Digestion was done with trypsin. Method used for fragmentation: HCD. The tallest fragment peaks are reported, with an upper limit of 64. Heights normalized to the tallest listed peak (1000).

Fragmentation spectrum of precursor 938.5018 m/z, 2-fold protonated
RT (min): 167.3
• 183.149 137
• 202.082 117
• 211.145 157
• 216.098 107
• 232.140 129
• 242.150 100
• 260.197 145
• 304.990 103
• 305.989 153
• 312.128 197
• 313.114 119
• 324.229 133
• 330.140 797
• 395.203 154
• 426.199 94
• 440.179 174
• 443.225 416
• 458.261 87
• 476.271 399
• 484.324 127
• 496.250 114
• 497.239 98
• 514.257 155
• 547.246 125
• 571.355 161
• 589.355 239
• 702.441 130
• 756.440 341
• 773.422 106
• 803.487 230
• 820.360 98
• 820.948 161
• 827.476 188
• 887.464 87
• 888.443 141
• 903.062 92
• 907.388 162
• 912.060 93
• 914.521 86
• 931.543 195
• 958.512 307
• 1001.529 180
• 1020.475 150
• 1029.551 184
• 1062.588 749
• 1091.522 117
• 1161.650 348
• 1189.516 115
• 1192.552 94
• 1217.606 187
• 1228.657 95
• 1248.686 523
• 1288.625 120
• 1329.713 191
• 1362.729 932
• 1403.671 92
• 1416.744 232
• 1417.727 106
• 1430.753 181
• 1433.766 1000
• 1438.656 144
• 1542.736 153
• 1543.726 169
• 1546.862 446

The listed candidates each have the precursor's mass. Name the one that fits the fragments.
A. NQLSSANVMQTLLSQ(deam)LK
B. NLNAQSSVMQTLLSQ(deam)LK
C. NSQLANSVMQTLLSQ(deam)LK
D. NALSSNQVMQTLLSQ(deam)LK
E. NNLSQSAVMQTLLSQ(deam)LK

Final answer: C, NSQLANSVMQTLLSQ(deam)LK. Matched b and y ions stand at 10 for A, 9 for B, 16 for C, 8 for D and 8 for E.

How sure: 99%
Fragment assignments: y13 = 1433.766 | y12 = 1362.729 | b3 = 330.140 | y9 = 1062.588 | y11 = 1248.686 | y14 = 1546.862 | b4 = 443.225 | y4 = 476.271 | y10 = 1161.650 | y5 = 589.355 | y13-NH3 = 1416.744 | y7 = 803.487 | b3-H2O = 312.128 | y8 = 931.543 | b5 = 514.257 | y2 = 260.197 | y6 = 702.441 | b3-NH3 = 313.114 | b2 = 202.082 | b5-H2O = 496.250 | internal-SQ = 216.098 | internal-QL = 242.150 | b5-NH3 = 497.239 | b4-NH3 = 426.199 | y4-H2O = 458.261 | y8-NH3 = 914.521
Probable second peptide in the scan: SVQSGNLALAASAAAVDAGMAMAGQSPVLR (3+, m/z 938.82): y4 = 484.324 | y5 = 571.355 | y7 = 756.440 | y8 = 827.476 | y9 = 958.512 | y10 = 1029.551 | y12 = 1217.606 | y14 = 1403.671